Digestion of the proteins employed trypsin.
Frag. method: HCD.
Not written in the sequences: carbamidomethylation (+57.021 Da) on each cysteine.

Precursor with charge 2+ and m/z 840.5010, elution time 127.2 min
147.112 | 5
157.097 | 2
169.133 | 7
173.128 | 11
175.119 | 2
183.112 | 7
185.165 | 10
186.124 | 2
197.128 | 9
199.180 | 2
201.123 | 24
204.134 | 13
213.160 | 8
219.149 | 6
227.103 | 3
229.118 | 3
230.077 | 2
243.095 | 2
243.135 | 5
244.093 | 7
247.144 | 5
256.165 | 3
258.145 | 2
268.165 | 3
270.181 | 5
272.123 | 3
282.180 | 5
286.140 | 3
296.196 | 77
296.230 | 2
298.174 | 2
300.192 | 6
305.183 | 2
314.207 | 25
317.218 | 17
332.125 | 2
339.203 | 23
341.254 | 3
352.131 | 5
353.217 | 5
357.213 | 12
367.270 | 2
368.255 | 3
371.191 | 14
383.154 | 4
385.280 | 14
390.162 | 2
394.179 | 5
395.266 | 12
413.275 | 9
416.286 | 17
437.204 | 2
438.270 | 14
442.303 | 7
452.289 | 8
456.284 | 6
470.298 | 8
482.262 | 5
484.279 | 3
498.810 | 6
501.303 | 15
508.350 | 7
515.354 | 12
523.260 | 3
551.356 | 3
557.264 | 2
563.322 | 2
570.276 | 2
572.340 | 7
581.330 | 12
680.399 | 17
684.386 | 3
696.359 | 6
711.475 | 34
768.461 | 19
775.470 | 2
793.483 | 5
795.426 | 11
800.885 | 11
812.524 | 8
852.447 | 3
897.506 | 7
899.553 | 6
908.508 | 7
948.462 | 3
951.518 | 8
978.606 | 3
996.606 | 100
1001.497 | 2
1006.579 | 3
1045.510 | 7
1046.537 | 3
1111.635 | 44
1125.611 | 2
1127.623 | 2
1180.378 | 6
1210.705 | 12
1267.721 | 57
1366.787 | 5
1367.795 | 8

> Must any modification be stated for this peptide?
No modification to report.

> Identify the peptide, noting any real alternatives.
LSLVGVDPSTPVVVLGK (confidence 99%)

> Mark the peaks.
mz,ion
996.61,y10+
296.20,b3-H2O+
1267.72,y13+
1111.64,y11+
711.48,y7+
314.21,b3+
201.12,b2+
317.22,y3+
416.29,y4+
371.19,int. VGVD
385.28,a4+
204.13,y2+
581.33,int. PSTPVV
1210.71,y12+
357.21,int. SLVG
515.35,y5+
395.27,b4-H2O+
173.13,a2+
185.17,int. LV-CO
197.13,int. PV
413.28,b4+
213.16,int. LV
951.52,b10-H2O+
452.29,b5-H2O+
470.30,b5+
1367.80,y14+ isotope
812.52,y8+
183.11,b2-H2O+
508.35,int. PVVVL
442.30,a5+
169.13,int. PV-CO
498.81,y10++
300.19,y3-NH3+
899.55,y9+
482.26,int. PSTPV
1366.79,y14+
270.18,int. LVG
147.11,y1+
272.12,int. GVD
684.39,b7+
551.36,b6-H2O+
286.14,int. PST
256.17,int. VGV
298.17,int. TPV
157.10,int. VG
186.12,y2-H2O+